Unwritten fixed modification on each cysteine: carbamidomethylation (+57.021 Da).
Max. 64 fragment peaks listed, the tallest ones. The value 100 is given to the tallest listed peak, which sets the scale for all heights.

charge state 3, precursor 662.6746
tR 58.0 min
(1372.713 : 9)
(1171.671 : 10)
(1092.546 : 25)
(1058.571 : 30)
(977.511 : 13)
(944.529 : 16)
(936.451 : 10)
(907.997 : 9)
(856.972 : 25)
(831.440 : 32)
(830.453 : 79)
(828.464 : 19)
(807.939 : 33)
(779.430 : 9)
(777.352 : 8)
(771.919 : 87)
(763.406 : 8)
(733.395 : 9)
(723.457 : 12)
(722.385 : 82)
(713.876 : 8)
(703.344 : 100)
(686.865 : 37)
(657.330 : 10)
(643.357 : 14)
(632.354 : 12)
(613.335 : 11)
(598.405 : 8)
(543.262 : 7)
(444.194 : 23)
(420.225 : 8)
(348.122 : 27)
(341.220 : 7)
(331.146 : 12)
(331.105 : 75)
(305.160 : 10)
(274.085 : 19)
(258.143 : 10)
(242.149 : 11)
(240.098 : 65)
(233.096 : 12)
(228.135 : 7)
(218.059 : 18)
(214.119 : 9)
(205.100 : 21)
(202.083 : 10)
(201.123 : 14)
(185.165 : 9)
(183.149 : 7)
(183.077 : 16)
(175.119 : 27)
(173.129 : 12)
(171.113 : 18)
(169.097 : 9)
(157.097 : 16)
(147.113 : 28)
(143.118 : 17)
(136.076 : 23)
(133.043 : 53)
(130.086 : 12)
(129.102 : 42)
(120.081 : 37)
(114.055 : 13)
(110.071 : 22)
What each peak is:
147.113	y1
420.225	y3
703.344	y6
831.440	y7
944.529	y8
1058.571	y9
1171.671	y10
643.357	y11++
1372.713	y12
686.865	y12++
722.385	y13++
771.919	y14++
828.464	y15++
856.972	y16++
114.055	b1
274.085	b2
331.105	b3
444.194	b4
543.262	b5
129.102	y1-H2O
130.086	y1-NH3
713.876	y13-NH3++
763.406	y14-NH3++
143.118	int GL-CO
171.113	int GL
202.083	int SN
218.059	int CG
228.135	int NL
258.143	int VAS
331.146	int CGL
341.220	int LNL
133.043	imm(C(cam))
Putative IDs:
1) [+42.0106]-ACGLVASNLNLKPGECLK, very strong, 99%
Mods: acetylation on the N-terminus
Elemental formula: C84H144N24O27S2
Monoisotopic mass: 1985.0074 Da
Share of listed intensity explained: 59%
Bond coverage: 14 of 17
Protein match: Galectin-1 (Lgals1, P16045)
Organism: Mus musculus
Neutral mass: 1985.002 Da
Order not fixed by the main ion series: P13-E15, C16-L17

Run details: Species in the dataset: Homo sapiens and Mus musculus. Conditions of this sample: strain: C57BL/6; material: cerebellum; genotype: wild type; extract: whole tissue lysate (8 M urea); method: Orbitrap Exploris 480. Protease for the digest: trypsin. Fragmentation was done with HCD.